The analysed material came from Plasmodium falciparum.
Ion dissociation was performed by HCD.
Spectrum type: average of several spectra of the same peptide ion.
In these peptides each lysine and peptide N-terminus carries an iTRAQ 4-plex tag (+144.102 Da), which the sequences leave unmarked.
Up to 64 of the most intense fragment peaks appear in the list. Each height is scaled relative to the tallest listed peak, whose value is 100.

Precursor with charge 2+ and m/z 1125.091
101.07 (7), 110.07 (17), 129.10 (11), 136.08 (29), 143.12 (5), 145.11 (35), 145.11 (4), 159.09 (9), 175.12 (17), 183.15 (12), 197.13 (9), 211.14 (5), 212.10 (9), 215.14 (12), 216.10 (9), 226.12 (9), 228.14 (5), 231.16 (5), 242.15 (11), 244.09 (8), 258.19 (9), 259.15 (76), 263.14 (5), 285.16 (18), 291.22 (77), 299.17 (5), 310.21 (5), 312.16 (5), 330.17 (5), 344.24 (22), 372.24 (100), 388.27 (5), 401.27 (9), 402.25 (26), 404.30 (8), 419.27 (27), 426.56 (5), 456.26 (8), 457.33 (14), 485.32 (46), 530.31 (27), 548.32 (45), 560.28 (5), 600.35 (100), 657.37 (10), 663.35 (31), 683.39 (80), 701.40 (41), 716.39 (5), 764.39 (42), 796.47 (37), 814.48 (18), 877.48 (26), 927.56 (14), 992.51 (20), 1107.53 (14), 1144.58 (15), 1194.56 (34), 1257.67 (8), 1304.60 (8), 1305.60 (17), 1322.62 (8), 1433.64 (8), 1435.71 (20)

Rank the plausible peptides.
NIIDTILQSDDITDEQK
Confidence: 0.99

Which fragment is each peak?
291.22: y1, 419.27: y2, 548.32: y3, 663.35: y4, 764.39: y5, 877.48: y6, 992.51: y7, 1107.53: y8, 1194.56: y9, 1322.62: y10, 1435.71: y11, 259.15: b1, 372.24: b2, 485.32: b3, 600.35: b4, 701.40: b5, 814.48: b6, 927.56: b7, 401.27: y2-H2O, 402.25: y2-NH3, 530.31: y3-H2O, 1304.60: y10-H2O, 1305.60: y10-NH3, 683.39: b5-H2O, 796.47: b6-H2O, 231.16: a1, 344.24: a2, 457.33: a3, 197.13: internal TI-H2O, 215.14: internal TI, 216.10: internal QS, 242.15: internal LQ, 312.16: internal IDT-H2O, 330.17: internal IDT, 101.07: immonium Q, 145.11: whole tag

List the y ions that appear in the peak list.
y1, y2, y3, y4, y5, y6, y7, y8, y9, y10 and y11.

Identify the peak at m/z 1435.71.
The ion at m/z 1435.71 is y11, corresponding to the last 11 residues (LQSDDITDEQK), charge 1+.

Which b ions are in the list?
b1, b2, b3, b4, b5, b6 and b7.